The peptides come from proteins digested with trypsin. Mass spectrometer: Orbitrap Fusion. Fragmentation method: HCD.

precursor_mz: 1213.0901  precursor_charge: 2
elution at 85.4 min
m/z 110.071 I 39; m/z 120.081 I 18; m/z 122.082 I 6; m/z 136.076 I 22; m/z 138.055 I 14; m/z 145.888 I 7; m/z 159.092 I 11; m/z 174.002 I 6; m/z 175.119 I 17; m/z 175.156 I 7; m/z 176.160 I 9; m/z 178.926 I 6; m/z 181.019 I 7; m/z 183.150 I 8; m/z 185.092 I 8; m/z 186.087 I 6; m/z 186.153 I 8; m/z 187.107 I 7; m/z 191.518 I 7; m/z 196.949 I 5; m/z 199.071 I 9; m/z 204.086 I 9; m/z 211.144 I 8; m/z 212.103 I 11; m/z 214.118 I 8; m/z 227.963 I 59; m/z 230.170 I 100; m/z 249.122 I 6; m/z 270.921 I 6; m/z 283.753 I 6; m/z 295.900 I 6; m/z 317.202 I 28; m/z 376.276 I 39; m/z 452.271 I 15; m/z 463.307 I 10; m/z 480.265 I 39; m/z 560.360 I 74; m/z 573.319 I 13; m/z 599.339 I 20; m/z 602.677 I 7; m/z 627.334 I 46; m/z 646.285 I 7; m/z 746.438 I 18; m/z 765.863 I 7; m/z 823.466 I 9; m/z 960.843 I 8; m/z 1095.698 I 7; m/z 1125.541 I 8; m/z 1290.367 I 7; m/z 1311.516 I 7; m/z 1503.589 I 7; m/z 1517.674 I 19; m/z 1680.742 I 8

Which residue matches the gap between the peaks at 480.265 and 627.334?
That is a gap of 147.069, so it matches phenylalanine (F) (residue mass 147.068).

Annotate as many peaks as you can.
376.28: y1
463.31: y2
560.36: y3
746.44: y4
765.86: y10++
317.20: b1
480.27: b2
627.33: b3
1125.54: b8
452.27: a2
599.34: a3
185.09: internal PS
212.10: internal PN
646.29: internal PNGTEF
120.08: imm. F
136.08: imm. Y
159.09: imm. W
230.17: intact tag

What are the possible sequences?
[+229.1629]-SYFPNGTEFEDYWPSK[+229.1629]
Assignment confidence: 99%

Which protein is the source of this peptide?
Uncharacterized protein, isoform I (Dmel\CG43736, M9PGK3), residues 347 to 362; it is shared, with other genes numbering 3.

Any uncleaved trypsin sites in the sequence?
There are none.

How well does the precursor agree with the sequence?
Theoretical m/z = 1213.0913, thus error = -1.0 ppm.

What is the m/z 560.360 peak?
Identity of m/z 560.360: y3 - the last 3 residues (PSK), charge 1+.